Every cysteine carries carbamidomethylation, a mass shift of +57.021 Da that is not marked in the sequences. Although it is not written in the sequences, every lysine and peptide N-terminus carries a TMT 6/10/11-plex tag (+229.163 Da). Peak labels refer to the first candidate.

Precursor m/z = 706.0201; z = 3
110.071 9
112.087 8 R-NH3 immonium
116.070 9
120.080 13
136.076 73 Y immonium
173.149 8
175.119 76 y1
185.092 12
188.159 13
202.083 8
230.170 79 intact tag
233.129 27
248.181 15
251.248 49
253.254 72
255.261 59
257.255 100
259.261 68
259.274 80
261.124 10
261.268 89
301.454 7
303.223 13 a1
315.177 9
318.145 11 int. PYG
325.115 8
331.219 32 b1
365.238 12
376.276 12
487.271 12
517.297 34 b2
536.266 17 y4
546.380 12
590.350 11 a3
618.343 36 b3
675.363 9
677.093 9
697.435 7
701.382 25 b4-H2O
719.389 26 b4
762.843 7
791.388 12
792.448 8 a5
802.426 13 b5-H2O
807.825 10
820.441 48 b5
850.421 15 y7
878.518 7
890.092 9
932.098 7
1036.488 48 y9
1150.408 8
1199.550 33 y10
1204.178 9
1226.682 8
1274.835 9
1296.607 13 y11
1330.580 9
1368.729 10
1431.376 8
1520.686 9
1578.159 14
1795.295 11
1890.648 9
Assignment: TWTTTPYGESNLMMVR
Conf.: secure, 99%
Other contenders: n/a
Modified residues: only the fixed ones | Molecular formula: C90[13C]4H147N22[15N]O28S2 | Monoisotopic mass: 2115.0332 Da | Mass error: +2.5 ppm | Share of listed intensity explained: 41% | Bond coverage: 10 of 15 | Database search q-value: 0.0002 | Residues whose order the peaks leave open: G8-E9, S10-L12, M13-V15

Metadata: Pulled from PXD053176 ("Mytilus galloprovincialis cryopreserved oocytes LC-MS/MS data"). Sample source (organism): Mytilus galloprovincialis. Protein extraction, acetone precipitation, TCEP reduction, iodoacetamide alkylation, trypsin digestion, TMT10plex labelling, multiplexing and pre-fractionation into 8 fractions; LC-ESI-MS/MS on an LTQ Orbitrap Elite. The sample: material: oocytes; multiplexed conditions: seawater control, DMSO 1.5 M, ethylene glycol 1.5 M, each cryoprotectant with flash freezing or monitored slow freezing; fraction: 6. The enzyme used for digestion was trypsin. Instrument used: LTQ Orbitrap Elite.